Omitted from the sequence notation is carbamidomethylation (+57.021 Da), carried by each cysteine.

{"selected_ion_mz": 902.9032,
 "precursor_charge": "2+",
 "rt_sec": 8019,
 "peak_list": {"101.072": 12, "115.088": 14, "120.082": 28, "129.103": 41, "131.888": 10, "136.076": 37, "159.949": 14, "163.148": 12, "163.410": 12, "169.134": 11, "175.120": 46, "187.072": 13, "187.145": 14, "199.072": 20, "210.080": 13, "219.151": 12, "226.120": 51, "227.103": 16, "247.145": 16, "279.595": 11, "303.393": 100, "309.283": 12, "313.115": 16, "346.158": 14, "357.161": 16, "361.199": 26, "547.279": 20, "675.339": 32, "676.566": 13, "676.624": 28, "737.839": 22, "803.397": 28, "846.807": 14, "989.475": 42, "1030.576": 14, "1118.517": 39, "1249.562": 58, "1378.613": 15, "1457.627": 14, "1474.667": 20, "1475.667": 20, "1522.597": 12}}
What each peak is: 101.072: imm(Q), 175.120: y1, 199.072: b2-H2O, 313.115: b3-H2O, 357.161: internal PQM, 361.199: y2, 547.279: y3, 675.339: y4, 737.839: y10^2, 803.397: y5, 989.475: y6, 1118.517: y7, 1249.562: y8, 1474.667: y10, 1475.667: y10 M+1
Ranked matches:
* DTNPQMEWQQWWR - 99%
Theoretical neutral mass: 1803.7787 Da
Matched intensity: 43%
Cleavages seen: 9 of 12
Source protein: Rhythmically expressed gene 2 protein (Reg-2, Q94915)
Position in protein: 66-78
Organism: Drosophila melanogaster
Neutral mass: 1803.792 Da

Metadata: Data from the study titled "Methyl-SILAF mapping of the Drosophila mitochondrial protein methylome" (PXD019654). Derived from Drosophila melanogaster. Protein cleavage by trypsin. Ions fragmented via HCD.